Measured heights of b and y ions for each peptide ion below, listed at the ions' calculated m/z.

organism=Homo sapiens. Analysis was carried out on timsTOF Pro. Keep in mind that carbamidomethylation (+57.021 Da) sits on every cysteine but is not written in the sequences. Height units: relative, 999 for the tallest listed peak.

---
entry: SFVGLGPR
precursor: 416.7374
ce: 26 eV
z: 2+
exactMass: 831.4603
mz: [235.108, 272.172, 329.193, 391.198, 442.277, 499.299, 598.367, 745.436]
intensity: [181, 91, 160, 162, 385, 667, 999, 158]
assignment: ["b(2)", "y(2)", "y(3)", "b(4)", "y(4)", "y(5)", "y(6)", "y(7)"]

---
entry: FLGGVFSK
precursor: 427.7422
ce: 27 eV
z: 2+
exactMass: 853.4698
mz: [234.145, 261.160, 375.203, 381.213, 474.271, 480.282, 537.303, 594.325, 621.340, 707.409]
intensity: [193, 355, 115, 330, 206, 212, 54, 999, 141, 178]
assignment: ["y(2)", "b(2)", "b(4)", "y(3)", "b(5)", "y(4)", "y(5)", "y(6)", "b(6)", "y(7)"]

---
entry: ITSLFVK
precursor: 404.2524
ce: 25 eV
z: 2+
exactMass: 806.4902
mz: [215.139, 302.171, 393.250, 415.255, 593.366, 694.413]
intensity: [638, 986, 728, 999, 412, 748]
assignment: ["b(2)", "b(3)", "y(3)", "b(4)", "y(5)", "y(6)"]